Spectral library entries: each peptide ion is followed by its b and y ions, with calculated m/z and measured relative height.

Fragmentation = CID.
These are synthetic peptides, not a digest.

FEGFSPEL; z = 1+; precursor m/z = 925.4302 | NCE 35
261.1445; 10 "y2+" | 277.1183; 10 "b2+" | 334.1397; 50 "b3+" | 358.1973; 999 "y3+" | 445.2293; 480 "y4+"
481.2082; 20 "b4+" | 568.2402; 420 "b5+" | 592.2977; 30 "y5+" | 649.3192; 170 "y6+" | 665.2930; 60 "b6+"
778.3618; 50 "y7+" | 794.3356; 440 "b7+"

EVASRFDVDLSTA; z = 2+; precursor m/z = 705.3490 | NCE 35
229.1183; 20 "b2+" | 278.1347; 176 "y3+" | 387.1874; 20 "b4+" | 391.2187; 39 "y4+" | 452.7298; 39 "b8++"
506.2457; 215 "y5+" | 510.2433; 39 "b9++" | 543.2885; 118 "b5+" | 555.7749; 20 "y10++" | 566.7853; 353 "b10++"
591.2935; 59 "y11++" | 605.3141; 137 "y6+" | 610.3013; 509 "b11++" | 640.8277; 78 "y12++" | 660.8251; 920 "b12++"
690.3569; 215 "b6+" | 805.3839; 137 "b7+" | 867.4094; 78 "y8+" | 904.4523; 764 "b8+" | 1019.4792; 294 "b9+"
1023.5106; 78 "y9+" | 1132.5634; 999 "b10+" | 1219.5953; 431 "b11+"

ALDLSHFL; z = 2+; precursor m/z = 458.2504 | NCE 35
185.1284; 250 "b2+" | 279.1703; 30 "y2+" | 300.1554; 190 "b3+" | 366.1898; 30 "y6++" | 392.7030; 10 "b7++"
413.2395; 110 "b4+" | 416.2292; 60 "y3+" | 422.7318; 40 "y7++" | 500.2715; 30 "b5+" | 503.2613; 240 "y4+"
616.3453; 180 "y5+" | 637.3304; 40 "b6+" | 731.3723; 999 "y6+" | 784.3988; 50 "b7+"

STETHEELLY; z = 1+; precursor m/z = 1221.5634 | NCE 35
556.2361; 30 "b5+" | 685.2787; 100 "b6+" | 803.3934; 30 "y6+" | 814.3214; 210 "b7+" | 904.4411; 30 "y7+"
927.4054; 599 "b8+" | 1040.4895; 999 "b9+"

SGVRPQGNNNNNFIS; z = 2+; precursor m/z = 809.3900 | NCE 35
400.2303; 70 "b4+" | 569.7711; 10 "b11++" | 594.2882; 10 "y5+" | 625.3416; 60 "b6+" | 626.7925; 80 "b12++"
682.3631; 50 "b7+" | 687.8291; 50 "y12++" | 700.3267; 729 "b13++" | 708.3311; 10 "y6+" | 756.8688; 999 "b14++"
796.4060; 30 "b8+" | 910.4490; 20 "b9+" | 993.4385; 30 "y9+" | 1024.4918; 30 "b10+" | 1138.5348; 40 "b11+"
1218.5498; 80 "y11+" | 1252.5778; 40 "b12+" | 1399.6461; 10 "b13+"